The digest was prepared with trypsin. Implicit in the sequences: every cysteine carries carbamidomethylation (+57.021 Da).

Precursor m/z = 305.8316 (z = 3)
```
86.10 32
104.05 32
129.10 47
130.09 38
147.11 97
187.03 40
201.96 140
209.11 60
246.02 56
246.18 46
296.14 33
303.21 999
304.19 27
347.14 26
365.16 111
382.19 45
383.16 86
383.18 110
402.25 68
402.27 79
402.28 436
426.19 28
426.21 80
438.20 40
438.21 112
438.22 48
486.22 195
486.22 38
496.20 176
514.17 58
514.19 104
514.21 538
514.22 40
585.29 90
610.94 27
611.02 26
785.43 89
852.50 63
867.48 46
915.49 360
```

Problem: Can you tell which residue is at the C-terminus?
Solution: Lysine, symbol K.

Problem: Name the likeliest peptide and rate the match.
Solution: AHSSMVGVK
P(correct): 99%

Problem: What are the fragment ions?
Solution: y1 (147.11), y2 (246.18), y3 (303.21), y4 (402.27), b2 (209.11), b3 (296.14), b4 (383.16), b5 (514.21), y1-18 (129.10), y1-17 (130.09), b4-18 (365.16), b5-18 (496.20), a5 (486.22), parent (915.49), immonium M (104.05)

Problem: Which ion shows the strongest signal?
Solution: For m/z 303.21, the assignment is y3: the last 3 residues (GVK), charge 1+.

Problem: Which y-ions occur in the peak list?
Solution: y1, y2, y3 and y4.